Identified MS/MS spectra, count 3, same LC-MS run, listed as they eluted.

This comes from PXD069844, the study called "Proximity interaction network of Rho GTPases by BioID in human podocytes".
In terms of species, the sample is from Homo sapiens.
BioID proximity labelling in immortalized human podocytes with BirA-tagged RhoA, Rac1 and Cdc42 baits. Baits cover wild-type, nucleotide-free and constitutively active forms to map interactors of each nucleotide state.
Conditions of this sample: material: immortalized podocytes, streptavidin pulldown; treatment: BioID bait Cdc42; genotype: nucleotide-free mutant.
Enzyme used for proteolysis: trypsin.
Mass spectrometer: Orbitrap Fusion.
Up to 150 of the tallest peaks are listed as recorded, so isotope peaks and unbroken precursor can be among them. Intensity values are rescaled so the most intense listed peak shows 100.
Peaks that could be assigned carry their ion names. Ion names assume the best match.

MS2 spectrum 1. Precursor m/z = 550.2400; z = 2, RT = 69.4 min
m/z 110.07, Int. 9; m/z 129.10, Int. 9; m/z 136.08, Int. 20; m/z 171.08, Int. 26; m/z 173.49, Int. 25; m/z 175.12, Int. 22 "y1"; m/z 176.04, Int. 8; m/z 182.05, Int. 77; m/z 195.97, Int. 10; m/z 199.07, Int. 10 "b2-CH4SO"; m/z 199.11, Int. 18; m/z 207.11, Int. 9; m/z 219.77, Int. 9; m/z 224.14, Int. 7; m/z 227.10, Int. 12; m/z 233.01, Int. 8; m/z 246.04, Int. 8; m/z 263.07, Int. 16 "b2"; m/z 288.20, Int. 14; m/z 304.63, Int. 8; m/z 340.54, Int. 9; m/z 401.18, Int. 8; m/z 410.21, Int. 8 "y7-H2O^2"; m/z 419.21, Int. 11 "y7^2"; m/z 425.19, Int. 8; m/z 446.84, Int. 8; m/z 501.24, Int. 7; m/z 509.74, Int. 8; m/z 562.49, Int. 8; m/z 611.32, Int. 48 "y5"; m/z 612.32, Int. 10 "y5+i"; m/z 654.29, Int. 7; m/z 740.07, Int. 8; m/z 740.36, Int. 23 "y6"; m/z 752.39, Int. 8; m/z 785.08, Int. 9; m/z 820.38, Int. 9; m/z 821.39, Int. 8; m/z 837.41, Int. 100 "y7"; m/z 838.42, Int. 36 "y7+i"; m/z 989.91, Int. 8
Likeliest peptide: DM(ox)PETSFTR (secure)
Mods: oxidation on M2
Theoretical neutral mass: 1098.4652 Da
Cleavages seen: 4 of 8
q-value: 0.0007
From protein: Afadin (AFDN, P55196)
Location: 205-213
Order not shown by the fragments: D1-M2, T5-T8

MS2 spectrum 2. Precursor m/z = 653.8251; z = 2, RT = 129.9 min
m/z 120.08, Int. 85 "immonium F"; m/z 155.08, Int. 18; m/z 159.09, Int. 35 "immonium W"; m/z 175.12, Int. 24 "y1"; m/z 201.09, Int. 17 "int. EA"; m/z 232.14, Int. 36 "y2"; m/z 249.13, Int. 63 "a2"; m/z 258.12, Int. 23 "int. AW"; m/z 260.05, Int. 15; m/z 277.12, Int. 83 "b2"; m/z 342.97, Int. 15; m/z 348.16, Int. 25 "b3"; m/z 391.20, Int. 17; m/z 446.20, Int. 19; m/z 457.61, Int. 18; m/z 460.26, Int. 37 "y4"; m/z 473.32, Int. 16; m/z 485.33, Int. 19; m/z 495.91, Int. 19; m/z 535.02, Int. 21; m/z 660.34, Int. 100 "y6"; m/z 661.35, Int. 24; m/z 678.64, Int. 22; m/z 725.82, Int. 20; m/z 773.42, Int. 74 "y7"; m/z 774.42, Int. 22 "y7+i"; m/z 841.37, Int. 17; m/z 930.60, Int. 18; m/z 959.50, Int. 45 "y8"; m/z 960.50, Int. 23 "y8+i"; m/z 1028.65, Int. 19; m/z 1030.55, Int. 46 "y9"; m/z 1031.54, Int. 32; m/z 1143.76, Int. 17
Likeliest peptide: FEAWLAEVEGR (secure)
Mods: none
Theoretical neutral mass: 1305.6354 Da
Cleavages seen: 7 of 10
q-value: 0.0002
From protein: Formin-binding protein 1 (FNBP1, Q96RU3)
Location: 475-485
Order not shown by the fragments: F1-E2, A6-E7, V8-E9

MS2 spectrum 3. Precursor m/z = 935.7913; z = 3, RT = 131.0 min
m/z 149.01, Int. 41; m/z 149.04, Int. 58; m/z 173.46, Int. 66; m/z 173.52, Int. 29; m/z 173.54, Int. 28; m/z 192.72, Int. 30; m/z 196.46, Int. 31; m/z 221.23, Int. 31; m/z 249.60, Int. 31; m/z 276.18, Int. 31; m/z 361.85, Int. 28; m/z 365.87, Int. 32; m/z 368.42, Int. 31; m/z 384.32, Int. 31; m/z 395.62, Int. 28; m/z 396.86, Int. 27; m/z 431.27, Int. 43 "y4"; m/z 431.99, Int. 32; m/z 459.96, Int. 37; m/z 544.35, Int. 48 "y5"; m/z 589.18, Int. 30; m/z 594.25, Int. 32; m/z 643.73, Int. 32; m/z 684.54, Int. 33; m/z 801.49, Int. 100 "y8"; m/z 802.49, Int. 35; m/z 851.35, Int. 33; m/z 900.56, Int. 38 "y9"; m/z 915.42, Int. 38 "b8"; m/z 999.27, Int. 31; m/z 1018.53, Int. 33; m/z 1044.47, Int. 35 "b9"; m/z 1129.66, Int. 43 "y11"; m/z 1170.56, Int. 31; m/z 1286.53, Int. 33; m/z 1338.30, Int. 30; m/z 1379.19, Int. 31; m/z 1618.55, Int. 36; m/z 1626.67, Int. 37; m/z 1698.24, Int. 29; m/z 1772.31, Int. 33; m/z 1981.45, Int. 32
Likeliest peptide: ITNDAREDEM(ox)EENLTQVGSILGNLK (probable)
Mods: oxidation on M10
Theoretical neutral mass: 2804.3498 Da
Cleavages seen: 7 of 24
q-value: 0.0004
From protein: Synaptosomal-associated protein 23 (SNAP23, O00161)
Location: 143-167
Order not shown by the fragments: I1-D8, M10-L14, T15-Q16, G18-I20, G22-K25